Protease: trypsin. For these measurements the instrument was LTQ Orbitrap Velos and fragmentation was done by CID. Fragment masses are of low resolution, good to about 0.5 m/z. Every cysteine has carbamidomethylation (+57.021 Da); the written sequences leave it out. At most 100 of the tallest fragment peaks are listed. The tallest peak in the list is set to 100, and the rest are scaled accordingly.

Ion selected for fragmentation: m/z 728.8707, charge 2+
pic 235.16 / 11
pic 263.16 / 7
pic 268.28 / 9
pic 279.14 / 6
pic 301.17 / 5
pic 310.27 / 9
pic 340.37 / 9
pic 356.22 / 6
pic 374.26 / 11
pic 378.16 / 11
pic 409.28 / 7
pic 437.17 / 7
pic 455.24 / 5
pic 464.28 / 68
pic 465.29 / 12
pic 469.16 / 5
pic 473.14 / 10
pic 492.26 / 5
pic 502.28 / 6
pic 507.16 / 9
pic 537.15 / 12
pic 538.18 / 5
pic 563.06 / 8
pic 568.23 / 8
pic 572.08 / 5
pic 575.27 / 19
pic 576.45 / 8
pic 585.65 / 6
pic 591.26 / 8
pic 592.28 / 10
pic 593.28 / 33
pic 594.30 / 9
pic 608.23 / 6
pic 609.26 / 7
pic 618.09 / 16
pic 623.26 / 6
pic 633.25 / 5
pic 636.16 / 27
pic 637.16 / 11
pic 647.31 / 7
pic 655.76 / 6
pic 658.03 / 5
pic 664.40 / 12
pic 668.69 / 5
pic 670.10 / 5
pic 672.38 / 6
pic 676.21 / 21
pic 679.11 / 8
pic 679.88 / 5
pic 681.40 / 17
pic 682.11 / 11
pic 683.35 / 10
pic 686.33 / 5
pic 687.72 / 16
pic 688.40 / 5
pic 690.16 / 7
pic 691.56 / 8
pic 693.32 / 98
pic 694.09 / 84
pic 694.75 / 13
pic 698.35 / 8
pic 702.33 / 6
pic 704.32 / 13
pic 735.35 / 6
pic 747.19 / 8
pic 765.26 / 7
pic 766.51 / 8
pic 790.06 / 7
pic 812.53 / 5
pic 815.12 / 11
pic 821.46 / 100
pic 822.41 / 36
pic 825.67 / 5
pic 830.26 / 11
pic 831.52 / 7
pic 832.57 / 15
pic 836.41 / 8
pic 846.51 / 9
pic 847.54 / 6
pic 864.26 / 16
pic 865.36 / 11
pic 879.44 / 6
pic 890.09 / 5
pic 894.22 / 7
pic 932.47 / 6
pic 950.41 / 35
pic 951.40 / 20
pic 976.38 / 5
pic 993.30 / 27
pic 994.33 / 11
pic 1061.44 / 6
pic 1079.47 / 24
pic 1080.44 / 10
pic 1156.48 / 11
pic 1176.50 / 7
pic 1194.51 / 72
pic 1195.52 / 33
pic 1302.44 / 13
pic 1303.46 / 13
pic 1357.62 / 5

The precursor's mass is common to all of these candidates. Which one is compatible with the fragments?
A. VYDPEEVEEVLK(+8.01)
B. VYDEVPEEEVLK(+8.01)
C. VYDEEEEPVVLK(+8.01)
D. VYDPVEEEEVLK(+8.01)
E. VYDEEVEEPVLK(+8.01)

E: VYDEEVEEPVLK(+8.01). b and y ions matched: 9 for A, 11 for B, 15 for C, 9 for D and 17 for E.

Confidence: firm
Explained peaks:
464.28 y4
593.28 y5
821.46 y7
950.41 y8
1079.47 y9
1194.51 y10
1357.62 y11
263.16 b2
378.16 b3
507.16 b4
636.16 b5
735.35 b6
864.26 b7
993.30 b8
1302.44 b11
575.27 y5-H2O
704.32 y6-H2O
932.47 y8-H2O
1061.44 y9-H2O
1176.50 y10-H2O
618.09 b5-H2O
235.16 a2
608.23 a5
465.29 y4 isotope
576.45 y5-H2O isotope
594.30 y5 isotope
637.16 b5 isotope
822.41 y7 isotope
865.36 b7 isotope
951.40 y8 isotope
994.33 b8 isotope
1080.44 y9 isotope
1195.52 y10 isotope
1303.46 b11 isotope